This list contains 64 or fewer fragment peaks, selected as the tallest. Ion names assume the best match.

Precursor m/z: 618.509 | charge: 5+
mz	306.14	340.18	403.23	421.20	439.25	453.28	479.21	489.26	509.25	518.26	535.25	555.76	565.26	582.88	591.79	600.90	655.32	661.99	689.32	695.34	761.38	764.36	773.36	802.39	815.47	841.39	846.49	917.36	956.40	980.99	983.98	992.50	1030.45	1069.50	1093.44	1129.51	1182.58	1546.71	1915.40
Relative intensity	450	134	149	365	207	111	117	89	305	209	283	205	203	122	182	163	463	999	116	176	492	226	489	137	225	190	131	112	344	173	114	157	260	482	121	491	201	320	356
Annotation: y(3) 403.23 | y(4) 518.26 | y(5) 655.32 | y(7) 841.39 | y(7)^2 421.20 | y(8) 956.40 | y(9) 1069.50 | y(9)^2 535.25 | y(10) 1182.58 | y(10)^2 591.79 | y(13)^2 761.38 | b(3) 306.14 | b(9) 917.36 | b(10) 1030.45 | b(11) 1129.51 | internal PIVE 439.25
Potential peptides:
1) YAAISQDSGLVPIVEPEILLDGEHDIDR with an aluminium ion in place of three protons (+23.958 Da) (unlocalised) [0.40]
Precursor neutral mass: 3087.509 Da

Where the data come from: Sample species: Arabidopsis thaliana. The peptides result from digestion with trypsin. Recorded on Q Exactive.